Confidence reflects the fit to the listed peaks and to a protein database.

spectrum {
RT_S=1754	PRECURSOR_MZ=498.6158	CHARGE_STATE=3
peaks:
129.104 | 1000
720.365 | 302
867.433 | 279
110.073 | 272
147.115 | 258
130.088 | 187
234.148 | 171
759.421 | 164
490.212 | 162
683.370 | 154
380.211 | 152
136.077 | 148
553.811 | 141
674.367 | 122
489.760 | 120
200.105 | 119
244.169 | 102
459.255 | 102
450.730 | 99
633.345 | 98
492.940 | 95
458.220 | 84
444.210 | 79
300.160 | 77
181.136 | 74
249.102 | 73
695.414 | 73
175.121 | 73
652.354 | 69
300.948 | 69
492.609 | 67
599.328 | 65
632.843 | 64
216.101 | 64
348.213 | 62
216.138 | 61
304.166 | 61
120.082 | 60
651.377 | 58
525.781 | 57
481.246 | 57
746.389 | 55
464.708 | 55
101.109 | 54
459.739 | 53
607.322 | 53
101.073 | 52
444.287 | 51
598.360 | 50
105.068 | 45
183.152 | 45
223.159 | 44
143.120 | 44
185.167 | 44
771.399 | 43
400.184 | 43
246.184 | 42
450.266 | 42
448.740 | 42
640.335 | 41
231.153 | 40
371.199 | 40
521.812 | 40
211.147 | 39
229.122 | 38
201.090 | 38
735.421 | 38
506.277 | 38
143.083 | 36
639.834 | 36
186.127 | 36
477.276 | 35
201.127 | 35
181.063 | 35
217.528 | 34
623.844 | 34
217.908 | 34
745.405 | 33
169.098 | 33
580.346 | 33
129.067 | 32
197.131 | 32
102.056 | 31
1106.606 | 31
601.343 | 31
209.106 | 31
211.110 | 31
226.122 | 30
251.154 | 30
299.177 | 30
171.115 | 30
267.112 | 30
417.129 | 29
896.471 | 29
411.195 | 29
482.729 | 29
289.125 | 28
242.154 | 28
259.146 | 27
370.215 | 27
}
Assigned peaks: a1 = 101.109; imm H = 110.073; y1-18 = 129.104; y1-17 = 130.088; y1 = 147.115; y2-18 = 216.138; y2 = 234.148; y7-64^2 = 348.213; b4-18 = 370.215; b4-17 = 371.199; y7^2 = 380.211; y4 = 444.287; y8^2 = 448.740; b9-18^2 = 481.246; parent-18^3 = 492.609; parent-17^3 = 492.940; y10-64^2 = 521.812; b10^2 = 525.781; y10^2 = 553.811; b6-18 = 580.346; b6 = 598.360; y12-18^2 = 623.844; y12^2 = 632.843; y12^2 13C = 633.345; b13^2 = 674.367; y13^2 = 683.370; y7-64 = 695.414; b7 = 735.421; y7 = 759.421; y8 = 896.471; y10 = 1106.606
What it could be:
- KTGTPIHPM[Oxidation]APLSK, 99%
Chemical formula: C66H112N18O19S
Calculated monoisotopic mass: 1492.8072 Da
Precursor mass error: +12.3 ppm
Bond coverage: 8 of 13
Precursor neutral mass: 1492.826 Da

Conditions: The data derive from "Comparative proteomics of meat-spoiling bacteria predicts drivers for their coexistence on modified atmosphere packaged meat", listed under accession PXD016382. The sample: material: bacterial cells; medium: meat simulation medium; time: exponential growth phase. Peptides were generated by digestion with trypsin. How were the spectra acquired? On Q Exactive HF-X, using HCD.